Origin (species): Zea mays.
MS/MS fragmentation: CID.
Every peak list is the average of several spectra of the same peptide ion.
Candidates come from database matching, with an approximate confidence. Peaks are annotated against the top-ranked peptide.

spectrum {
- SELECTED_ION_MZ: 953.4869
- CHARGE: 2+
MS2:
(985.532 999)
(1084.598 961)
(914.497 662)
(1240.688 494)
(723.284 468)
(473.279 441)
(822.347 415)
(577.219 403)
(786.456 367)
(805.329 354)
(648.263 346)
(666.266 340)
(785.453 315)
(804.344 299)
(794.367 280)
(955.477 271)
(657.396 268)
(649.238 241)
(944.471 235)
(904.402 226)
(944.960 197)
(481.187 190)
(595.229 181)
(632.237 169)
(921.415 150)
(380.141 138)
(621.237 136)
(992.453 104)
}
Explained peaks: {"380.14": "b3", "473.28": "y4", "481.19": "b4", "577.22": "b5-H2O", "595.23": "b5", "649.24": "b6-NH3", "657.40": "y6", "666.27": "b6", "723.28": "b7", "785.45": "y7", "794.37": "a8", "804.34": "b8-H2O", "805.33": "b8-NH3", "822.35": "b8", "904.40": "b9-NH3", "914.50": "y8", "921.42": "b9", "944.47": "p-H2O^2", "944.96": "p-NH3^2", "985.53": "y9", "992.45": "b10", "1084.60": "y10", "1240.69": "y12"}
Matches:
* ESYTNAGVVAEQAIAQVR | 0.99
Modifications: none
Share of listed intensity explained: 87%
Cleavages seen: 11 of 17
Stretches of unproven order: E1-Y3, A13-I14, A15-R18